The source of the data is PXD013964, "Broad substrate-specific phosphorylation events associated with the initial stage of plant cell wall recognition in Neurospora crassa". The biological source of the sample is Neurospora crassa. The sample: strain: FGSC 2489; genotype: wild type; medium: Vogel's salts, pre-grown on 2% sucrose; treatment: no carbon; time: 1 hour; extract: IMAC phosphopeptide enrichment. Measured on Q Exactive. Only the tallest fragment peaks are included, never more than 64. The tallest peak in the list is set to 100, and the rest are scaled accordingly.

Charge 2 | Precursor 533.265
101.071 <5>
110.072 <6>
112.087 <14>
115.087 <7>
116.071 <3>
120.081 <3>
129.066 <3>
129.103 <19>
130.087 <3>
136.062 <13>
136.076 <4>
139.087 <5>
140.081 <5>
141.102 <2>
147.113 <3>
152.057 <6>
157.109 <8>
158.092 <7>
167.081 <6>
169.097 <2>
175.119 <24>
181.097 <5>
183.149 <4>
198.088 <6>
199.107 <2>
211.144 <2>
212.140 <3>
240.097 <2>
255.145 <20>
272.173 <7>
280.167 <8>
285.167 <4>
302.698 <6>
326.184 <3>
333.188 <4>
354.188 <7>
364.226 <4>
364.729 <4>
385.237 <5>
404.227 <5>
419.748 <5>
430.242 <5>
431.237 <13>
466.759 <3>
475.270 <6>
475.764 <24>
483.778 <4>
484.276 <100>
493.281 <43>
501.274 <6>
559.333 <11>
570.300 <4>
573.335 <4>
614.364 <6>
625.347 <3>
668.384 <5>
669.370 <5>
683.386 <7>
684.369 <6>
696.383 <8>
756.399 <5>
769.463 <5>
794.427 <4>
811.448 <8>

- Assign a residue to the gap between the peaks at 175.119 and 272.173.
  Gap of 97.054 observed, consistent with residue mass 97.053 for proline (P).

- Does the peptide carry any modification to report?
  Yes, this peptide carries phosphorylation on S3.

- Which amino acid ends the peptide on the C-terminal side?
  Residue: arginine (R).

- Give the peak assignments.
  y1	175.12
y2	272.17
y4	430.24
y6	614.36
b2	285.17
y1-H2O	157.11
y1-NH3	158.09
y2-NH3	255.15
y3-NH3	326.18
y7-H3PO4	683.39
y8-H3PO4	811.45
b3-H3PO4	354.19
b6-H3PO4	625.35
b7-H3PO4	696.38
p-H3PO4++	484.28
immonium Q	101.07
immonium R-NH3	112.09

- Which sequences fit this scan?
  RQS(ph)ALSAPR, probability 0.98

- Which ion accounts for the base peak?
  The peak at m/z 484.276 is the ion p-H3PO4++, which here means the whole peptide after loss of phosphoric acid.